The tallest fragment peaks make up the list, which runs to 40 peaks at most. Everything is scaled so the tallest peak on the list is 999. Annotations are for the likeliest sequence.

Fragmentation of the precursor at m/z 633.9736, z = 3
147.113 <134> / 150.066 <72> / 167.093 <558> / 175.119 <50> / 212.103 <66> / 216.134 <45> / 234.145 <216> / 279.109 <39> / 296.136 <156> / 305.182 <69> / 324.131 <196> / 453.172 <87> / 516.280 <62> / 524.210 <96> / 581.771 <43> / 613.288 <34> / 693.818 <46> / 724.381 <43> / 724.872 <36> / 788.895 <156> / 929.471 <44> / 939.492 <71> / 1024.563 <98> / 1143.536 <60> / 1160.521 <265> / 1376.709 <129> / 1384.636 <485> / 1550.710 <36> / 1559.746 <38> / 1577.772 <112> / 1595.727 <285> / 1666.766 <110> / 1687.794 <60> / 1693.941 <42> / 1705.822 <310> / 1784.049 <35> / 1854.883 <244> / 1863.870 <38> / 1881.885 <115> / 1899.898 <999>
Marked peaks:
* 147.113 = y1 +K
* 234.145 = y2 +S
* 305.182 = y3 +A
* 516.280 = y5 +PN
* 929.471 = y9
* 1376.709 = y13
* 724.381 = y14 2+ +A
* 788.895 = y15 2+ +E
* 1705.822 = y16 +E
* 324.131 = b2 +[+57.0215]-HE
* 453.172 = b3 +E
* 524.210 = b4 +A
* 1384.636 = b12
* 1595.727 = b14 +PN
* 1666.766 = b15 +A
* 216.134 = y2-H2O
* 613.288 = y6-NH3
* 1559.746 = y15-NH3
* 167.093 = a1
* 296.136 = a2
* 1899.898 = parent
* 212.103 = int(NP)
What it could be:
1. [+57.0215]-HEEAPGHRPTTNPNASK, 80%
2. H[+57.0215]EEAPGHRPTTNPNASK, 5%

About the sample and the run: The sample material stems from Mus musculus. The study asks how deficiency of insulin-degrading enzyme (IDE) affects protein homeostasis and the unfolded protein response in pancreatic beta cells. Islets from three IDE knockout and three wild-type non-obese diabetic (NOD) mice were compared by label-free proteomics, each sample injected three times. Sample conditions: strain: NOD; material: pancreatic islets. Enzyme used for proteolysis: trypsin. Acquired on timsTOF. Multiply charged fragments may be listed at their singly charged m/z, since the data were charge-deconvoluted.